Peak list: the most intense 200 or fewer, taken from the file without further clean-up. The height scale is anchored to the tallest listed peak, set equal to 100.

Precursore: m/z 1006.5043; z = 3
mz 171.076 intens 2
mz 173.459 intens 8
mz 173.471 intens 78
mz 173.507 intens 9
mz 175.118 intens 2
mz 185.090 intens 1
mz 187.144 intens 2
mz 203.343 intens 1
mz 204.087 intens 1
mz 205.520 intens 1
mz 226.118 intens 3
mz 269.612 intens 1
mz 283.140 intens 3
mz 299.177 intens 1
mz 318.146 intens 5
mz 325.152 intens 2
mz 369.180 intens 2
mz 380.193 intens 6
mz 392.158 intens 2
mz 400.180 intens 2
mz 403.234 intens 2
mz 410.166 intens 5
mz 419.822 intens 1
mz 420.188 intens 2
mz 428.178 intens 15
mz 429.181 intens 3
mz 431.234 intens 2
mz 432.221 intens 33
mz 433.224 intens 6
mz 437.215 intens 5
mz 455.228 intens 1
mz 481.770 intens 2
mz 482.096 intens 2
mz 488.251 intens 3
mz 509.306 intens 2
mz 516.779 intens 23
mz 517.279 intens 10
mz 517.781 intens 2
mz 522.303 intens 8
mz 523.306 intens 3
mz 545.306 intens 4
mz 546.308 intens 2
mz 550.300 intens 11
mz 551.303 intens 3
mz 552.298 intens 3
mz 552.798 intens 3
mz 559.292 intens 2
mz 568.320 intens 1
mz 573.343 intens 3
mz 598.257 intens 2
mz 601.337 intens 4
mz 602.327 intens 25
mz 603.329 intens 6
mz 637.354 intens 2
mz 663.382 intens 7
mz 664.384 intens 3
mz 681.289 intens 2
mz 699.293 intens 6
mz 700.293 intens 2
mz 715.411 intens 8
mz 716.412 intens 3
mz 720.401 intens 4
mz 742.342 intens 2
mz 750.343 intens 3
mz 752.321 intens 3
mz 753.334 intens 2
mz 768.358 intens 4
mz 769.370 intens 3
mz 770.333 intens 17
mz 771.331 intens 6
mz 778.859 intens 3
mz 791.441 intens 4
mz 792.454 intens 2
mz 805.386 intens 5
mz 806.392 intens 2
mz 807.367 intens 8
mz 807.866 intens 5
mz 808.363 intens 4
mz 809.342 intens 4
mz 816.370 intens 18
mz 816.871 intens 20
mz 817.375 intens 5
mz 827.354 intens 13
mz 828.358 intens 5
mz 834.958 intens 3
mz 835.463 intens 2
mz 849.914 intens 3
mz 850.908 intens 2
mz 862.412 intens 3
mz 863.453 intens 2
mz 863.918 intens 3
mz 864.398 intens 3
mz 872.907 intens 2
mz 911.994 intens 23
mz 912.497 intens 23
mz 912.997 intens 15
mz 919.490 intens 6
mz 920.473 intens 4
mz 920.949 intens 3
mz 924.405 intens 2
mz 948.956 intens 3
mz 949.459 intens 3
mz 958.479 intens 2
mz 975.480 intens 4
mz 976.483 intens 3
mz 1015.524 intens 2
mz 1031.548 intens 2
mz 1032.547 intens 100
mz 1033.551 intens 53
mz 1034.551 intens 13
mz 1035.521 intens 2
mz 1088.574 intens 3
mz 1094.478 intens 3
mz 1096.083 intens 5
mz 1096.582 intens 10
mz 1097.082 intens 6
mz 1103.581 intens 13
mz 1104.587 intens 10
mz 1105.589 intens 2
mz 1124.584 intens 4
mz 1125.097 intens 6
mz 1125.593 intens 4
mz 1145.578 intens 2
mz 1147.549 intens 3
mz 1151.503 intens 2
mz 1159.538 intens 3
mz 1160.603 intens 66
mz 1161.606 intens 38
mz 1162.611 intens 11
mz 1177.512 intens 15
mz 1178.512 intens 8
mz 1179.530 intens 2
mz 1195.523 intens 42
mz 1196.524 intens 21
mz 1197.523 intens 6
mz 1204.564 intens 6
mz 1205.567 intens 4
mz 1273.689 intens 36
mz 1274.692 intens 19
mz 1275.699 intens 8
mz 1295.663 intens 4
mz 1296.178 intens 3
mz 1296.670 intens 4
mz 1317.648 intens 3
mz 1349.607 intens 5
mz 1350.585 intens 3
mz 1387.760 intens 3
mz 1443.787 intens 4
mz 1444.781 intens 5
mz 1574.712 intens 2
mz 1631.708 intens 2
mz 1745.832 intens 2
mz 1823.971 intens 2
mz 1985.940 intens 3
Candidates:
#1 GPSGEP(+15.99)GTAGPP(+15.99)GTPGPQGILGAP(+15.99)GFLGLP(+15.99)GSR [70%]
What each peak is: y1 at 175.118, y4 at 432.221, y5 at 545.306, y6 at 602.327, y7 at 715.411, y9 at 919.490, y10 at 1032.547, y10 2+ at 516.779, y11 at 1103.581, y11 2+ at 552.298, y12 at 1160.603, y13 at 1273.689, y13 2+ at 637.354, y15 at 1443.787, y17 2+ at 834.958, y18 2+ at 863.453, y19 2+ at 911.994, y23 2+ at 1096.083, y24 2+ at 1124.584, y28 2+ at 1295.663, b5 at 428.178, b7 at 598.257, b8 at 699.293, b9 at 770.333, b10 at 827.354, b11 at 924.405, b13 at 1094.478, b14 at 1195.523, b16 at 1349.607, b18 at 1574.712, b19 at 1631.708, b23 at 1985.940, y10-NH3 at 1015.524, b5-H2O at 410.166, b8-H2O at 681.289, b9-H2O at 752.321, b10-H2O at 809.342, b14-H2O at 1177.512, a5 at 400.180, internal P(+15.99)G at 171.076, internal PS at 185.090, internal PQ at 226.118, internal GPQ at 283.140, internal P(+15.99)GF at 318.146, internal GPP(+15.99)G at 325.152, internal PP(+15.99)GT at 369.180, internal PGPQ at 380.193, internal PGPQG at 437.215, internal P(+15.99)GFLG at 488.251, internal PQGIL at 509.306, internal PGPQGI at 550.300, internal P(+15.99)GFLGL at 601.337, b5 isotope at 429.181, y4 isotope at 433.224, y10 2+ isotope at 517.279, y10 2+ 2nd isotope at 517.781, y5 isotope at 546.308, internal PGPQGI isotope at 551.303, y11 2+ isotope at 552.798, y6 isotope at 603.329, b8 isotope at 700.293, y7 isotope at 716.412, b9 isotope at 771.331, b10 isotope at 828.358, y17 2+ isotope at 835.463, y19 2+ isotope at 912.497, y19 2+ 2nd isotope at 912.997, y10 isotope at 1033.551, y10 2nd isotope at 1034.551, y23 2+ isotope at 1096.582, y23 2+ 2nd isotope at 1097.082, y11 isotope at 1104.587, y11 2nd isotope at 1105.589, y12 isotope at 1161.606, y12 2nd isotope at 1162.611, b14-H2O isotope at 1178.512, b14 isotope at 1196.524, b14 2nd isotope at 1197.523, y13 isotope at 1274.692, y13 2nd isotope at 1275.699, y15 isotope at 1444.781

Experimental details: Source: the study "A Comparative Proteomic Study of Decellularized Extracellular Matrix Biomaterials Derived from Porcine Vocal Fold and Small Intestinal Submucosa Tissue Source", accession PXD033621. This sample is of Sus scrofa origin. Sample details: material: small intestinal submucosa; treatment: decellularized (commercial). Cleaved with trypsin. For these measurements the instrument was Orbitrap Fusion.